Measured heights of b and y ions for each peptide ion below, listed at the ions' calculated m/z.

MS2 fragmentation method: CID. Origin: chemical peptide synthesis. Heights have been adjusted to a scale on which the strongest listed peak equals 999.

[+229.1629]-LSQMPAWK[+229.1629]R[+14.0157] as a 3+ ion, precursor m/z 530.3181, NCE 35
189.135|280 = y1
273.700|30 = y2++
343.254|360 = b1
366.740|60 = y3++
402.258|70 = y4++
430.286|160 = b2
450.784|380 = y5++
516.305|240 = y6++
546.393|40 = y2
558.345|869 = b3
580.334|150 = y7++
623.850|929 = y8++
689.385|939 = b4
700.910|999 = b8++
732.472|130 = y3
786.438|40 = b5
803.509|40 = y4
857.475|300 = b6
900.562|340 = y5
1031.602|50 = y6
1043.555|50 = b7
1246.693|40 = y8

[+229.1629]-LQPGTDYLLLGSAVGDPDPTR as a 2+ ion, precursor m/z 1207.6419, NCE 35
343.254|30 = b1
373.219|460 = y3
471.313|270 = b2
536.257|10 = y11++
568.366|30 = b3
585.299|889 = y5
625.387|10 = b4
700.326|20 = y6
726.435|30 = b5
757.348|30 = y7
841.462|380 = b6
856.416|20 = y8
927.453|30 = y9
972.489|20 = y19++
1004.525|80 = b7
1014.485|40 = y10
1071.506|170 = y11
1117.609|150 = b8
1184.591|110 = y12
1230.693|160 = b9
1297.675|80 = y13
1343.777|220 = b10
1400.799|60 = b11
1410.759|40 = y14
1487.831|60 = b12
1558.868|50 = b13
1573.822|270 = y15
1657.936|110 = b14
1688.849|30 = y16
1714.958|20 = b15
1789.897|10 = y17
1829.985|999 = b16
1846.918|20 = y18
1927.037|10 = b17
1943.971|290 = y19

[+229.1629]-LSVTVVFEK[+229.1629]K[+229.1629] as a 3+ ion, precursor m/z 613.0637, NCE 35
188.642|40 = y1++
343.254|360 = b1
367.270|719 = y2++
376.276|370 = y1
430.286|240 = b2
431.792|240 = y3++
505.326|639 = y4++
529.355|250 = b3
554.860|460 = y5++
604.394|180 = y6++
630.402|250 = b4
654.918|480 = y7++
704.452|350 = y8++
729.471|370 = b5
731.458|430 = b9++
733.534|190 = y2
747.968|999 = y9++
828.539|320 = b6
862.576|150 = y3
975.608|80 = b7
1009.645|260 = y4
1104.650|160 = b8
1108.713|150 = y5
1207.781|30 = y6
1308.829|30 = y7

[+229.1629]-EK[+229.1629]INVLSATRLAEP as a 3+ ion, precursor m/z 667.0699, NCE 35
358.739|118 = b2++
359.213|88 = b1
415.281|147 = b3++
472.302|999 = b4++
521.837|441 = b5++
578.379|352 = b6++
585.336|206 = y5
585.828|352 = y11++
621.895|294 = b7++
642.370|59 = y12++
657.413|88 = b8++
686.383|59 = y6
707.937|59 = b9++
716.471|59 = b2
757.420|118 = y7
785.988|59 = b10++
820.998|176 = y13++
829.555|59 = b3
842.530|147 = b11++
844.452|441 = y8
878.048|264 = b12++
942.570|705 = b13++
943.598|206 = b4
957.536|294 = y9
1056.605|118 = y10
1170.648|59 = y11

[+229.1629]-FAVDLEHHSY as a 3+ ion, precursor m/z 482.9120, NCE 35
182.081|120 = y1
269.113|180 = y2
272.119|100 = y4++
336.640|30 = y5++
377.239|30 = b1
393.182|919 = y6++
406.172|100 = y3
448.276|380 = b2
450.696|170 = y7++
500.230|20 = y8++
521.282|220 = b7++
543.231|280 = y4
547.344|270 = b3
589.811|649 = b8++
633.327|699 = b9++
662.371|999 = b4
672.274|190 = y5
775.455|160 = b5
785.358|60 = y6
900.385|90 = y7
904.498|100 = b6
1041.557|70 = b7

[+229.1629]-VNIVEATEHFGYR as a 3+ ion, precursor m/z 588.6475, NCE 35
175.119|40 = y1
329.239|30 = b1
338.182|40 = y2
340.169|350 = y5++
395.204|390 = y3
404.690|50 = y6++
443.282|190 = b2
455.214|220 = y7++
490.733|480 = y8++
542.272|639 = y4
555.254|200 = y9++
556.366|999 = b3
604.788|60 = y10++
611.835|400 = b9++
655.434|559 = b4
661.330|20 = y11++
679.331|699 = y5
685.369|180 = b10++
713.880|120 = b11++
718.352|50 = y12++
784.477|639 = b5
795.412|160 = b12++
808.374|320 = y6
855.514|230 = b6
909.421|310 = y7
956.561|80 = b7
980.458|200 = y8
1085.604|210 = b8
1109.501|230 = y9
1208.569|20 = y10

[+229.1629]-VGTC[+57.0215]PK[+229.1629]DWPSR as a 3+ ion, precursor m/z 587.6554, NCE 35
175.119|10 = y1
329.239|10 = b1
359.204|20 = y3
487.308|10 = b3
509.288|30 = y6++
545.283|410 = y4
551.328|20 = b6++
557.814|20 = y7++
608.842|999 = b7++
647.338|10 = b4
701.881|20 = b8++
716.864|40 = y10++
793.924|50 = b10++
1017.568|10 = y6

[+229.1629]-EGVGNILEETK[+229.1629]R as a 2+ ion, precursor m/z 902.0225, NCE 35
359.213|220 = b1
416.234|180 = b2
515.303|250 = b3
532.377|40 = y2
559.343|10 = y7++
572.324|90 = b4
616.364|50 = y8++
633.424|410 = y3
644.875|80 = y9++
686.367|360 = b5
694.409|50 = y10++
722.920|999 = y11++
762.467|490 = y4
799.451|260 = b6
814.967|320 = b11++
891.510|110 = y5
912.535|150 = b7
1004.594|370 = y6
1041.578|450 = b8
1117.678|170 = y7
1170.620|340 = b9
1231.721|100 = y8
1271.668|110 = b10
1288.742|529 = y9
1387.811|60 = y10
1444.832|350 = y11
1628.926|240 = b11

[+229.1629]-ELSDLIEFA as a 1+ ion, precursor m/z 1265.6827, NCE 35
359.213|20 = b1
472.297|60 = b2
559.329|50 = b3
674.356|769 = b4
787.440|609 = b5
900.524|659 = b6
1029.567|999 = b7
1176.635|599 = b8

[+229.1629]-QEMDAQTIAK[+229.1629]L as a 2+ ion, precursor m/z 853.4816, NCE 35
358.229|110 = b1
487.271|210 = b2
489.360|160 = y2
560.397|250 = y3
618.312|90 = b3
673.481|110 = y4
674.871|20 = y10++
733.339|849 = b4
774.529|280 = y5
787.934|999 = b10++
804.376|120 = b5
902.587|100 = y6
932.435|170 = b6
973.624|629 = y7
1033.482|120 = b7
1088.651|150 = y8
1146.566|120 = b8
1217.603|150 = b9
1219.692|160 = y9
1348.734|130 = y10

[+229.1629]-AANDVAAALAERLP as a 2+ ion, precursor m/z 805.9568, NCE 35
301.207|70 = b1
372.244|50 = b2
385.256|90 = y3
486.287|70 = b3
514.298|40 = y4
585.336|60 = y5
601.314|709 = b4
691.883|999 = b12++
698.420|60 = y6
700.383|190 = b5
748.425|519 = b13++
769.457|90 = y7
771.420|150 = b6
840.494|90 = y8
842.457|150 = b7
911.531|170 = y9
913.494|250 = b8
1010.599|579 = y10
1026.578|150 = b9
1097.615|80 = b10
1125.626|60 = y11
1226.658|90 = b11
1239.669|90 = y12
1310.706|120 = y13
1382.759|30 = b12

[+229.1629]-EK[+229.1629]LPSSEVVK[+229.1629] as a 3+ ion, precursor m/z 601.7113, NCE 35
188.642|10 = y1++
238.176|10 = y2++
359.213|370 = b1
376.276|330 = y1
415.281|539 = b3++
463.807|70 = b4++
475.344|539 = y2
487.790|110 = y7++
507.323|390 = b5++
550.839|280 = b6++
574.413|500 = y3
615.361|999 = b7++
664.895|669 = b8++
703.455|150 = y4
714.429|350 = b9++
716.471|60 = b2
722.961|270 = y9++
790.487|190 = y5
829.555|150 = b3
877.519|90 = y6
974.572|410 = y7
1013.640|10 = b5
1087.656|30 = y8
1229.714|20 = b7
1328.783|30 = b8
1427.851|20 = b9

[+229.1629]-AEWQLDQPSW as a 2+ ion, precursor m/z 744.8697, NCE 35
292.129|40 = y2
301.207|10 = b1
389.182|509 = y3
430.250|40 = b2
517.241|60 = y4
616.329|50 = b3
632.267|60 = y5
857.472|100 = b5
873.410|20 = y7
972.499|120 = b6
1100.557|999 = b7
1284.642|30 = b9

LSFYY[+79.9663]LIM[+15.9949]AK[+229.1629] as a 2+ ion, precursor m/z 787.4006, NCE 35
348.192|20 = b3
376.276|909 = y1
447.313|859 = y2
511.255|20 = b4
532.277|20 = y6++
594.348|999 = y3
613.808|240 = y7++
687.343|579 = y8++
707.432|619 = y4
730.859|120 = y9++
754.285|380 = b5
820.516|569 = y5
867.369|350 = b6
980.453|370 = b7
1063.546|390 = y6
1127.488|420 = b8
1198.525|500 = b9
1226.609|100 = y7
1373.678|20 = y8